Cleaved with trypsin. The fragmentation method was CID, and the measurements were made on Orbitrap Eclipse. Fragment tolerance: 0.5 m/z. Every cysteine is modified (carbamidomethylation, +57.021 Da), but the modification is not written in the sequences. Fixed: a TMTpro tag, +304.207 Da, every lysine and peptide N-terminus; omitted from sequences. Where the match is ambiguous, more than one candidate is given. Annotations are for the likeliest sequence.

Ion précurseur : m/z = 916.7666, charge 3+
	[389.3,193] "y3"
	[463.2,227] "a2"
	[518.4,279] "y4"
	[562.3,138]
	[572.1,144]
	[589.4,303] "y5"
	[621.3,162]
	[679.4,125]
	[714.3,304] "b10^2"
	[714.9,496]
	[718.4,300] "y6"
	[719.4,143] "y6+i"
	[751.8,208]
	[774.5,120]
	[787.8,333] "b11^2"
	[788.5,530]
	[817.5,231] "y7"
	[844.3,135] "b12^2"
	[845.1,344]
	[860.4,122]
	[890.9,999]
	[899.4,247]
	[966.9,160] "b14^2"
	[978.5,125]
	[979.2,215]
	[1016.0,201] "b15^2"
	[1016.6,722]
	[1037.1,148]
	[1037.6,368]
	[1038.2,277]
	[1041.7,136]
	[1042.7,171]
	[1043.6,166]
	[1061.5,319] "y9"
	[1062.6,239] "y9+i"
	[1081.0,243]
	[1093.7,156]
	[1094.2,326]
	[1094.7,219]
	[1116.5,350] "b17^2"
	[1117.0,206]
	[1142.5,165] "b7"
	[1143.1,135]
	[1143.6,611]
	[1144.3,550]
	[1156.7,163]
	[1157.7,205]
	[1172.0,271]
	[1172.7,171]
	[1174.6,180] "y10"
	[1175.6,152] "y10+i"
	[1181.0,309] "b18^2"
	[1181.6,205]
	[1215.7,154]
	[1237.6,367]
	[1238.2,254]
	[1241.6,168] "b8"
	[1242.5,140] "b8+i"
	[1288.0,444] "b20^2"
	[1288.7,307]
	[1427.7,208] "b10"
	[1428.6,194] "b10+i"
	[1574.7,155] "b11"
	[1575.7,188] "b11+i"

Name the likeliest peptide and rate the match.
EGYDEDEVDAFLDEVEAELTR, 0.90

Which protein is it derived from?
Cell wall synthesis protein Wag31 (KY5_2057c, A0A291Q6F7), residues 20 to 40.

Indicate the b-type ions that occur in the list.
b7, b8, b10, b11, b12, b14, b15, b17, b18 and b20.

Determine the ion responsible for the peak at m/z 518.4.
m/z 518.4 is labelled y4, which refers to the last 4 residues (ELTR), charge 1+.